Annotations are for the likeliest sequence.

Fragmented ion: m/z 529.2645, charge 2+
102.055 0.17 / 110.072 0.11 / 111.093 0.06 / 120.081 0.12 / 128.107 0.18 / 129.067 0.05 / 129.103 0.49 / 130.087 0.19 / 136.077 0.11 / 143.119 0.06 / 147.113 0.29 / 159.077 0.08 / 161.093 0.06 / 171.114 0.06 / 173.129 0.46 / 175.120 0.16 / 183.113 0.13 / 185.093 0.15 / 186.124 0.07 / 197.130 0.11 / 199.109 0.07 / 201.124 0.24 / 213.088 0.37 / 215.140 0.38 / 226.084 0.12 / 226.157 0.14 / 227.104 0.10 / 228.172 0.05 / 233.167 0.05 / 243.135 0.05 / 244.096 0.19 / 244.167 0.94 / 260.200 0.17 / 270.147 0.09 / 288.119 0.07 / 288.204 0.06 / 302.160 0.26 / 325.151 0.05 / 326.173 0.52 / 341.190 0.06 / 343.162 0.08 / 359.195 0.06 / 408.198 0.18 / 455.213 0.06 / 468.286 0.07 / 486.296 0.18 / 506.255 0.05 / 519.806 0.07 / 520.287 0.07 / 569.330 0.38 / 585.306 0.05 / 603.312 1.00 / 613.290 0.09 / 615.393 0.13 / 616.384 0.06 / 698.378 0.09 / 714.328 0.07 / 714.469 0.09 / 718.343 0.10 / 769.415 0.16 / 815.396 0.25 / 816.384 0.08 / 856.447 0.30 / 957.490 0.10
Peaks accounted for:
ion	m/z
y1 +R	175.120
y4 +TTE	506.255
y5 +P	603.312
y5^2	302.160
y6 +D	718.343
y7 +P	815.396
y7^2	408.198
b2 +EL	243.135
b4 +PD	455.213
y5-H2O	585.306
a1	102.055
a2	215.140
int(LPD)	326.173
Possible sequences:
#1 ELPDPTTER: very high
PTMs: none
Chemical formula: C44H72N12O18
Theoretical neutral mass: 1056.5088 Da
Error: +5.4 ppm
Organism: Saccharomyces cerevisiae
Stretches of unproven order: E1-L2, T6-E8

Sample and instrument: The sample was taken from Saccharomyces cerevisiae. Sample details: material: mitochondria; genotype: fmp40 deletion; method: Orbitrap Exploris 480, DDA positive mode. Digestion of the proteins employed trypsin. MS2 fragmentation method: HCD.